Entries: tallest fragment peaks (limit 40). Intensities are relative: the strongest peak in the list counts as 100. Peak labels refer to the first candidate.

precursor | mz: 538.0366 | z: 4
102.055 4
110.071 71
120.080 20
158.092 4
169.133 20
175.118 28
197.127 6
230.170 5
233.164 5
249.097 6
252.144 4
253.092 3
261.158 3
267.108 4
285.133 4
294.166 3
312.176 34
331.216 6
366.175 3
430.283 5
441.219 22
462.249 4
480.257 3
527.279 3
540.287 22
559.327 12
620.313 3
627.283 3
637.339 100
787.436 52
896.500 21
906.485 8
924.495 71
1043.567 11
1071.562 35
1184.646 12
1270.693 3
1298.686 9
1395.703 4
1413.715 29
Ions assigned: y(1)+ +R (175.118) | y(2)+ +H (312.176) | y(3)+ +Q(+0.98) (441.219) | y(4)+ +V (540.287) | y(5)+ +P (637.339) | b(1)+ +(+229.16)-T (331.216) | b(2)+ +V (430.283) | b(3)+ +E (559.327) | b(5)+ +LD (787.436) | b(6)+ +H (924.495) | b(7)+ +F (1071.562) | b(8)+ +L (1184.646) | b(9)+ +N (1298.686) | b(10)+ +D (1413.715) | y(1)-NH3+ (158.092) | y(2)-H2O+ (294.166) | y(5)-NH3+ (620.313) | b(6)-H2O+ (906.485) | b(7)-H2O++ (527.279) | b(10)-H2O+ (1395.703) | a(6)+ (896.500) | a(7)+ (1043.567) | a(9)+ (1270.693) | internal VP-CO (169.133) | internal VP (197.127) | internal FL-CO (233.164) | internal DH (253.092) | internal FL (261.158) | internal Q(+0.98)H (267.108) | internal HF (285.133) | internal LDH (366.175) | immonium E (102.055) | immonium H (110.071) | immonium F (120.080) | tag ion (230.170)
Shortlist: {"(+229.16)-TVELDHFLNDVPVQ(+0.98)HR": "99%"}
Mods: a TMT 6/10/11-plex tag on the N-terminus and deamidation on Q14 | Monoisotopic mass: 2148.1167 Da | Precursor mass error: +0.3 ppm | Matched intensity: 97% | Bonds covered: 14 of 15 | Species: Nematostella vectensis

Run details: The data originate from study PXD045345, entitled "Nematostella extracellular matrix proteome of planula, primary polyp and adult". The sample originates from Nematostella vectensis. Sample conditions: material: decellularized mesoglea (extracellular matrix). Digest: trypsin. The instrument was Q Exactive.